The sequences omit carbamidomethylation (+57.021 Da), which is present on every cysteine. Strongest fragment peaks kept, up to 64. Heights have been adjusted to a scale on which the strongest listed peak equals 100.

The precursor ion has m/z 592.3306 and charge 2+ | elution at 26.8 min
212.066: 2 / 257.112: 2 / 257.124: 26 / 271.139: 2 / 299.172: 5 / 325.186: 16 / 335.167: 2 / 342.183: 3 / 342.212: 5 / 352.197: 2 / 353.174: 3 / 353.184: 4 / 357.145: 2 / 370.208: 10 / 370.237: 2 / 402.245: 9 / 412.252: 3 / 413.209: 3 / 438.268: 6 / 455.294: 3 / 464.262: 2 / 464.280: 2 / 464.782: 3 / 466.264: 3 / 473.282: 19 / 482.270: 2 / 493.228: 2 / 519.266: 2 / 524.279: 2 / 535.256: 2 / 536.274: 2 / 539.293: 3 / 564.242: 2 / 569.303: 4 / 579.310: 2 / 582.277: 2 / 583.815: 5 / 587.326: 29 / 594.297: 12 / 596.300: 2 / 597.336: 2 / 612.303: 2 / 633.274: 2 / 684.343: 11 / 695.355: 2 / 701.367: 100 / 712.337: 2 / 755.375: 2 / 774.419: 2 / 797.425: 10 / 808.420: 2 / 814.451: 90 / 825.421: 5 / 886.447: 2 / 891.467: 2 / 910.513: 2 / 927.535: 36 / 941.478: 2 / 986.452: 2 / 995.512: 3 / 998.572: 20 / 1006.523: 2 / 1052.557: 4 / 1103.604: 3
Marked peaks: 402.245 [y4], 473.282 [y5], 587.326 [y6], 701.367 [y7], 814.451 [y8], 927.535 [y9], 998.572 [y10], 257.124 [b3], 370.208 [b4], 597.336 [b6], 684.343 [y7-NH3], 797.425 [y8-NH3], 910.513 [y9-NH3], 352.197 [b4-H2O], 353.184 [b4-NH3], 466.264 [b5-NH3], 342.212 [a4], 583.815 [prec-NH3(2+)], 299.172 [int NAL], 412.252 [int NALL]
Putative peptide: ANALLNNAGVAR
Confidence: secure
Mods: none
Molecular formula: C49H86N18O16
Calculated mass: 1182.6469 Da
Mass error: -0.2 ppm
Matched intensity: 75%
Backbone bonds with an ion: 7 of 11
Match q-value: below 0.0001
Residues the ladder does not order: A1-N2, G9-R12

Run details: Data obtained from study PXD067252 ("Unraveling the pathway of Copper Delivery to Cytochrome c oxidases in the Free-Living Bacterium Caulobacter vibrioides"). Material from Caulobacter vibrioides NA1000 was analysed. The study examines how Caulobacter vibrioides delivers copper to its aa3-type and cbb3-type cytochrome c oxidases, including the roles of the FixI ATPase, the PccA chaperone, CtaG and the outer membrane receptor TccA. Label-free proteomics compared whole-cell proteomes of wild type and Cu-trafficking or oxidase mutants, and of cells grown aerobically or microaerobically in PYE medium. Recorded for this sample: strain: NA1000; material: whole cells. Cleavage enzyme: trypsin. The mass spectrometer was timsTOF Pro.